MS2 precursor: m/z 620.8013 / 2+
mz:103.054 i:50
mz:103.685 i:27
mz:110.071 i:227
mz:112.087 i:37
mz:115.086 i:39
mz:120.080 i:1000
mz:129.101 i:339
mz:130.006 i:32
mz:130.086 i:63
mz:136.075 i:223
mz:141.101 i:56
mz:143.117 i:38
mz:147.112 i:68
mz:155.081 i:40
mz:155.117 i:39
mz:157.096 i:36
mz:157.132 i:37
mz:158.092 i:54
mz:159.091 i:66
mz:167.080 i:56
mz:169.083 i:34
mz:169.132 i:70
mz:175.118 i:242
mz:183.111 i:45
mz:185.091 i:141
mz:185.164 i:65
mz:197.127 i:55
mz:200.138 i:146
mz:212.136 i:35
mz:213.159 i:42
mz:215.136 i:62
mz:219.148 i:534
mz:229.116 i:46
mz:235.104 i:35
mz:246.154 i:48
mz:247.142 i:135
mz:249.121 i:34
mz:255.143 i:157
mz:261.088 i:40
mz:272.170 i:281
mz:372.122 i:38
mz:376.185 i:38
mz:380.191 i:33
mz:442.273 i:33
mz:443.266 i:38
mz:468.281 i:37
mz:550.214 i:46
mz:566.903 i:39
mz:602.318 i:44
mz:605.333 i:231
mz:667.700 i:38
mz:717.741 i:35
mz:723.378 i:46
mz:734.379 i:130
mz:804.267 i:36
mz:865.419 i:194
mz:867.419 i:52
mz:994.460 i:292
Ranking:
1. FVEMEYAVPR: secure
Modifications: none; Elemental formula: C57H85N13O16S; Monoisotopic mass: 1239.5958 Da; Precursor mass error: -6.2 ppm; Intensity explained: 61%; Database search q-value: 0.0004; Protein's organism: Streptomyces coelicolor; Order not shown by the fragments: F1-V2, A7-V8
Ion assignments: y(1) (175.118); y(2) (272.170); y(4) (442.273); y(5) (605.333); y(6) (734.379); y(7) (865.419); y(8) (994.460); b(2) (247.142); b(3) (376.185); y(1)-NH3 (158.092); y(2)-NH3 (255.143); a(2) (219.148); internal-VP-CO (169.132); internal-VP (197.127); internal-VE (229.116); internal-EM (261.088); immonium R-NH3 (112.087); immonium F (120.080); immonium Y (136.075)

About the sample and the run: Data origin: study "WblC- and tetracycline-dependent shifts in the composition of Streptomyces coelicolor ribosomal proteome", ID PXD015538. Taxon: Streptomyces coelicolor A3(2). Sample details: strain: A3(2); material: 70S ribosome fraction; genotype: wblC deletion mutant; treatment: tetracycline; dose: 0.25 µg/ml; time: 2 h. Peptides were produced with trypsin as the protease. Fragmentation: HCD; instrument: Q Exactive.